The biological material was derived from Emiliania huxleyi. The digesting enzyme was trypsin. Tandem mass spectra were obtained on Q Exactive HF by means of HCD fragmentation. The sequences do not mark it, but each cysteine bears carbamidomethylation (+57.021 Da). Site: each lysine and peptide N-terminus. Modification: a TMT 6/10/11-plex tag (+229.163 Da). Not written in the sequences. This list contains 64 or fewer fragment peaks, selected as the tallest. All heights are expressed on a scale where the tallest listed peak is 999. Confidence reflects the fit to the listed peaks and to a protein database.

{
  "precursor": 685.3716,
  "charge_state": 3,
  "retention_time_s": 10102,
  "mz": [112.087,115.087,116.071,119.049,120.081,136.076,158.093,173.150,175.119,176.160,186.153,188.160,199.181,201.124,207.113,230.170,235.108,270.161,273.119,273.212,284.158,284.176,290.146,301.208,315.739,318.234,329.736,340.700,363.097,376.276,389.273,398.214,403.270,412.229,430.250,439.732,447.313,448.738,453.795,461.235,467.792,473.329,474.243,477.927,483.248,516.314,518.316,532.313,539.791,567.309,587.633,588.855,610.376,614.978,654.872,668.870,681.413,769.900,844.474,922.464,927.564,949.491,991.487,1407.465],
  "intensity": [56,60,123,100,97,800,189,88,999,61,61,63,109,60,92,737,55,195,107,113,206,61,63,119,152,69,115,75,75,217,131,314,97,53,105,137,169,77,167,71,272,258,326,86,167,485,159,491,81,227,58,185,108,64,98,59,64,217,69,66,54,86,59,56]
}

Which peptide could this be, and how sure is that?
AKFEELCSDLIDR (99%)

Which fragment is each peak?
112.09: R-NH3 immonium
120.08: F immonium
158.09: y_1-NH3
175.12: y_1
230.17: tag ion
273.12: y_2-NH3
273.21: a_1
290.15: y_2
301.21: b_1
329.74: b_2 2+
363.10: int. CSD
403.27: b_3 2+
467.79: b_4 2+
516.31: y_4
532.31: b_5 2+
588.86: b_6 2+
668.87: b_7 2+
769.90: b_9 2+
991.49: y_8

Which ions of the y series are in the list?
y1, y2, y4 and y8.

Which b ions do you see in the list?
b1, b2, b3, b4, b5, b6, b7 and b9.

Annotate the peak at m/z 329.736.
For m/z 329.736, the assignment is b_2 2+: the first 2 residues (AK), charge 2+.